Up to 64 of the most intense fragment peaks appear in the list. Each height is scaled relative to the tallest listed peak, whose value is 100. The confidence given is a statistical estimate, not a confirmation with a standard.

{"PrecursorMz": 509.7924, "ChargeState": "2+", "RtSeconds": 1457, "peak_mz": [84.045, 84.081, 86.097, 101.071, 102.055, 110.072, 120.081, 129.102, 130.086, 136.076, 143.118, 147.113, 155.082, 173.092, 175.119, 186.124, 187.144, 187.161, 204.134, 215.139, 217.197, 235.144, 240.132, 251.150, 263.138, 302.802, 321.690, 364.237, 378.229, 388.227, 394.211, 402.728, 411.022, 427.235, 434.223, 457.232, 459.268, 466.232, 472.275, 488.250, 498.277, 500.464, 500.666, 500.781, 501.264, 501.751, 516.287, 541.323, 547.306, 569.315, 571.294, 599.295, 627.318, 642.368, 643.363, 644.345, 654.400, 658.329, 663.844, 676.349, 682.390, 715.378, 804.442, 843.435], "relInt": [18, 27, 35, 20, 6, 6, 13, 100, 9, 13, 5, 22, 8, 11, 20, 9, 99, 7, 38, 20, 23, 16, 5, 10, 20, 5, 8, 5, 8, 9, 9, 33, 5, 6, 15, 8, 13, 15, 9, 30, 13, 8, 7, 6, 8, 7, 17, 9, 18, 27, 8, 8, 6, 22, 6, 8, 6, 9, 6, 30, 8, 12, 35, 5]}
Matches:
#1 TLKEITEGK (99%)
Formula: C44H79N11O16 | Theoretical neutral mass: 1017.5706 Da | Precursor error: -0.4 ppm | Explained intensity: 54% | Protein: Uridine-cytidine kinase 2 (Uck2, Q99PM9) | Location: 97-105 | Taxon: Mus musculus | Neutral mass: 1017.570 Da | Stretches of unproven order: T6-E7
Peaks accounted for: 147.113 y1 +K; 204.134 y2 +G; 434.223 y4 +TE; 547.306 y5 +I; 676.349 y6 +E; 804.442 y7 +K; 402.728 y7²⁺; 459.268 y8²⁺ +L; 215.139 b2 +TL; 472.275 b4 +KE; 129.102 y1-H2O; 130.086 y1-NH3; 186.124 y2-H2O; 394.211 y7-NH3²⁺; 187.144 a2; 500.781 p-H2O²⁺; 84.045 E-H2O immonium; 84.081 K-NH3 immonium; 86.097 L/I immonium; 102.055 E immonium
Probable second peptide in the scan: ARAQAALQAQQVNR, charge 3, m/z 508.95; its peaks: 175.119 y1; 388.227 y3; 498.277 b5; 516.287 y4; 569.315 b6; 644.345 y5; 715.378 y6; 843.435 y7

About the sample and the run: Sample: Mus musculus. Proteins were cut into peptides with trypsin. Data were collected with HCD fragmentation on Q Exactive HF-X.